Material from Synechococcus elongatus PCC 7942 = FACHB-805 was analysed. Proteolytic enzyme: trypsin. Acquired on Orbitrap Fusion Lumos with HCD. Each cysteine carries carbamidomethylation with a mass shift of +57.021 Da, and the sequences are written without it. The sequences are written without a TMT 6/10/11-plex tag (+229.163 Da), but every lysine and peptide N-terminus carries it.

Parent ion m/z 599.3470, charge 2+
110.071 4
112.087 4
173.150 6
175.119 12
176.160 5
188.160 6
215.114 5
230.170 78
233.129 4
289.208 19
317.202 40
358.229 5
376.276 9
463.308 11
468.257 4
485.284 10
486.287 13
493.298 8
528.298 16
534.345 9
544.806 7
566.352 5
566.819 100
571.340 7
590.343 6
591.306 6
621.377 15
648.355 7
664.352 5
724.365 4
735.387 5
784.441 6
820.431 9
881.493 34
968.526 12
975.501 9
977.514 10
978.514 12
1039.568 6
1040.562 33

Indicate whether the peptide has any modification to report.
The answer is no.

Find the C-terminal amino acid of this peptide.
Lysine, written K.

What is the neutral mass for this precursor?
1196.679 Da [(m/z − 1.00728) × 2].

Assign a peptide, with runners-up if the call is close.
SPYSASK
Posterior probability: 99%

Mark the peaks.
376.28 y1, 463.31 y2, 534.35 y3, 621.38 y4, 784.44 y5, 881.49 y6, 317.20 b1, 664.35 b4, 735.39 b5, 289.21 a1, 590.34 p-H2O++, 230.17 tag ion

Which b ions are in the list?
b1, b4 and b5.